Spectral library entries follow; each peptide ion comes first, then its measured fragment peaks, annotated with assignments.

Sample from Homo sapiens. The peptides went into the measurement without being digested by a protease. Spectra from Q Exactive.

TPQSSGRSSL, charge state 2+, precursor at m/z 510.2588
132.102:2 y1
171.113:11 a2
181.097:1 b2-18
198.123:2 int(PQ-28)
199.108:9 b2
219.134:1 y2
226.118:9 int(PQ)
265.128:1
309.154:1 b3-18
313.149:1 int(PQS)
327.166:2 b3
414.199:2 b4
444.713:2 b9^2
450.731:6 y9-18^2
451.224:11 y9-17^2
499.225:1
519.289:7 y5
606.320:20 y6
673.290:4
675.346:2 y7-18
693.352:71 y7
723.390:1
768.362:1
787.366:3
803.398:23 y8-18
804.387:17 y8-17
821.409:57 y8
883.428:2
906.430:4
918.464:100 y9
957.471:1
983.473:3
1001.492:13
1019.507:40 parent
Assignment confidence: confident, 99%

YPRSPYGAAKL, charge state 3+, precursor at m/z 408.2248
120.079:14
129.102:64
132.102:10 y1
136.076:100 immonium Y
147.044:9
169.134:7
171.113:5
175.087:7
200.139:15
205.629:10
221.092:11
254.161:6
260.198:14 y2
331.234:11 y3
341.194:5 int(PRS)
384.737:5
385.581:6
455.274:4
459.292:33 y5
469.288:5
471.825:6
481.775:5 y9^2
486.247:4 b4-18
488.810:8
491.277:6
502.808:7
504.256:14 b4
555.302:6
556.827:10
573.313:57 a5
580.360:5
601.312:11 b5
616.360:5
622.359:5 y6
658.331:5 int(PRSPYG)
665.389:33
667.386:15
683.368:5
697.431:5
701.375:6
709.414:45
713.411:17
729.368:22
736.377:42
742.436:8
768.474:5
770.432:14
772.413:21
786.462:20
796.447:10
800.403:52
814.457:56
819.493:20
863.533:17
865.533:79
887.537:5
891.529:27
935.474:5 a9
946.512:20
953.531:4
963.466:6 b9
1042.578:18 y10-17
1059.595:82 y10
1109.574:16
Assignment confidence: confident, 98%